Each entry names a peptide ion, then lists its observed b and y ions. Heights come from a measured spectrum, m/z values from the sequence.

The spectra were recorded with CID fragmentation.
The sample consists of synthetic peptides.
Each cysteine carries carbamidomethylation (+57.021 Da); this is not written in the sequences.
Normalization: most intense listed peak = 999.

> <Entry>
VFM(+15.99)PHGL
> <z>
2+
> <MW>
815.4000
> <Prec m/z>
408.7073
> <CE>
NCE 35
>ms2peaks
1) 132.102	70 (y1+)
2) 189.123	50 (y2+)
3) 247.144	480 (b2+)
4) 285.639	50 (y5++)
5) 314.649	30 (b5++)
6) 326.182	240 (y3+)
7) 343.160	180 (b6++)
8) 359.173	290 (y6++)
9) 394.180	330 (b3+)
10) 423.235	430 (y4+)
11) 570.270	999 (y5+)
12) 628.291	60 (b5+)
13) 685.313	80 (b6+)
14) 717.339	180 (y6+)

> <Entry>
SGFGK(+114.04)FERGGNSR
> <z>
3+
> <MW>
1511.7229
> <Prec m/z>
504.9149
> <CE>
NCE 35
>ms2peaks
1) 262.151	12 (y2+)
2) 292.129	36 (b3+)
3) 323.673	96 (y6++)
4) 349.151	12 (b4+)
5) 376.194	12 (y3+)
6) 388.194	84 (y7++)
7) 433.215	24 (y4+)
8) 461.728	253 (y8++)
9) 490.237	96 (y5+)
10) 569.275	12 (b10++)
11) 582.797	205 (y9++)
12) 591.289	72 (b5+)
13) 611.308	999 (y10++)
14) 626.297	72 (b11++)
15) 646.338	12 (y6+)
16) 684.842	289 (y11++)
17) 713.353	96 (y12++)
18) 867.400	12 (b7+)

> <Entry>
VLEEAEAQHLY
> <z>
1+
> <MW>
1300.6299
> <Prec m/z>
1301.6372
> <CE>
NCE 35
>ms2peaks
1) 432.224	40 (y3+)
2) 542.282	30 (b5+)
3) 560.283	20 (y4+)
4) 631.320	50 (y5+)
5) 671.325	30 (b6+)
6) 742.362	80 (b7+)
7) 760.362	30 (y6+)
8) 831.400	50 (y7+)
9) 870.420	100 (b8+)
10) 960.442	30 (y8+)
11) 1007.479	599 (b9+)
12) 1089.485	30 (y9+)
13) 1120.563	999 (b10+)

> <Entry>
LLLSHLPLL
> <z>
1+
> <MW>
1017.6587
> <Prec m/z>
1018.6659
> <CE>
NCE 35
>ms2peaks
1) 564.350	230 (b5+)
2) 592.382	30 (y5+)
3) 677.434	999 (b6+)
4) 679.414	30 (y6+)
5) 774.487	20 (b7+)
6) 792.498	20 (y7+)
7) 887.571	120 (b8+)

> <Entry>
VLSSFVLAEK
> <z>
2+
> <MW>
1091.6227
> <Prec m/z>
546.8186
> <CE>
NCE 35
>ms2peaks
1) 213.160	999 (b2+)
2) 276.155	90 (y2+)
3) 300.192	180 (b3+)
4) 347.193	340 (y3+)
5) 387.224	30 (b4+)
6) 440.742	70 (y8++)
7) 460.277	270 (y4+)
8) 497.284	90 (y9++)
9) 534.292	180 (b5+)

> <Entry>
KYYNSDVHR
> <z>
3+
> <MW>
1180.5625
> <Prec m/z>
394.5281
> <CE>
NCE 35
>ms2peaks
1) 156.593	177 (y2++)
2) 175.119	202 (y1+)
3) 206.127	999 (y3++)
4) 263.640	89 (y4++)
5) 285.140	25 (b4++)
6) 292.166	114 (b2+)
7) 307.156	139 (y5++)
8) 312.178	506 (y2+)
9) 328.656	63 (b5++)
10) 364.178	215 (y6++)
11) 386.169	63 (b6++)
12) 411.246	354 (y3+)
13) 435.703	25 (b7++)
14) 445.709	392 (y7++)
15) 455.229	76 (b3+)
16) 504.233	101 (b8++)
17) 526.273	291 (y4+)
18) 527.241	898 (y8++)
19) 569.272	76 (b4+)
20) 613.305	101 (y5+)
21) 656.304	38 (b5+)
22) 727.348	126 (y6+)
23) 771.331	303 (b6+)
24) 870.399	25 (b7+)

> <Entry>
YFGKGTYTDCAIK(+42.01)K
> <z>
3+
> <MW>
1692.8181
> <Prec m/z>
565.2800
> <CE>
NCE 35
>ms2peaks
1) 311.139	120 (b2+)
2) 317.218	70 (y2+)
3) 331.189	40 (y5++)
4) 388.702	50 (y6++)
5) 409.198	20 (b7++)
6) 430.302	140 (y3+)
7) 439.226	70 (y7++)
8) 459.721	40 (b8++)
9) 496.255	20 (b4+)
10) 501.340	150 (y4+)
11) 517.235	140 (b9++)
12) 520.758	30 (y8++)
13) 553.277	120 (b5+)
14) 597.250	40 (b10++)
15) 632.769	50 (b11++)
16) 654.325	30 (b6+)
17) 661.370	150 (y5+)
18) 663.840	10 (y11++)
19) 689.311	40 (b12++)
20) 692.350	999 (y12++)
21) 765.885	220 (y13++)
22) 774.364	160 (b13++)
23) 776.397	110 (y6+)
24) 817.388	60 (b7+)
25) 877.445	30 (y7+)
26) 918.436	40 (b8+)
27) 1033.463	30 (b9+)

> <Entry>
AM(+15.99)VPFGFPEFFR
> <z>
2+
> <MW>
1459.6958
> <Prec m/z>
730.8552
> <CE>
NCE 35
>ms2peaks
1) 219.080	70 (b2+)
2) 318.148	200 (b3+)
3) 322.187	20 (y2+)
4) 469.256	20 (y3+)
5) 562.269	30 (b5+)
6) 572.285	180 (y9++)
7) 619.291	40 (b6+)
8) 621.819	320 (y10++)
9) 695.351	350 (y5+)
10) 766.359	260 (b7+)
11) 842.420	50 (y6+)
12) 899.441	100 (y7+)
13) 992.455	20 (b9+)
14) 1046.509	20 (y8+)
15) 1139.523	30 (b10+)
16) 1143.562	999 (y9+)
17) 1242.631	90 (y10+)
18) 1286.591	20 (b11+)